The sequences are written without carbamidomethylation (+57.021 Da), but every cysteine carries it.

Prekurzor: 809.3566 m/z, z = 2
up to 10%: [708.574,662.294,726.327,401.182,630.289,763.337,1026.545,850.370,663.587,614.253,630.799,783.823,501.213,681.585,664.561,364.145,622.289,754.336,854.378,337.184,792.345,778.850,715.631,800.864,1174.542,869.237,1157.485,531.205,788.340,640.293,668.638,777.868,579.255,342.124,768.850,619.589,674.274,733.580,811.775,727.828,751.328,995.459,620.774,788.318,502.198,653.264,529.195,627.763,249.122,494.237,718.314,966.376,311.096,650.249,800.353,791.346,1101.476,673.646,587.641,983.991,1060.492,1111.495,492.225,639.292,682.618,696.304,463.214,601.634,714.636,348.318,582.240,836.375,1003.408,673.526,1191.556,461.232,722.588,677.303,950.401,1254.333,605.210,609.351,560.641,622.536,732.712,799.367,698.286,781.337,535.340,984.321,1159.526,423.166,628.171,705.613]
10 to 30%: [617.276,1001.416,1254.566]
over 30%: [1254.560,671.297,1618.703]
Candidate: FESPGVM[Oxidation]QFSSEEK
Certainty: near certain
Modifications: oxidation on M7
Theoretical neutral mass: 1616.7028 Da
Precursor mass error: -2.6 ppm
Matched intensity: 26%
Protein match: 2-oxoglutarate dehydrogenase-like, mitochondrial (OGDHL, A0A3Q1MWU4)
Neutral mass: 1616.699 Da
Interpreted peaks: a2 = 249.122 | b3 = 364.145 | int(PGVM[Oxidation]) = 401.182 | int(M[Oxidation]QF) = 423.166 | y4 = 492.225 | y8^2 = 501.213 | y5 = 579.255 | b6 = 617.276 | y12-H2O^2 = 662.294 | y12^2 = 671.297 | y6 = 726.327 | p-H2O^2 = 800.353 | y7-H2O = 836.375 | y7 = 854.378 | y8 = 1001.416 | y10 = 1157.485 | y11 = 1254.566

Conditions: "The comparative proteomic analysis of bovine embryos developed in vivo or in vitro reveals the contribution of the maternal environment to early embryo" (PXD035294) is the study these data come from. Source organism: Bos taurus. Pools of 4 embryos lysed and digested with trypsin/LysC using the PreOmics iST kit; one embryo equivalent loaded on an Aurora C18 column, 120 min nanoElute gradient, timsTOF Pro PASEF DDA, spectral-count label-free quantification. Sample details: material: pool of 4 embryos; time: 4-6 cell stage. Digestion: trypsin. Analysis was carried out on timsTOF.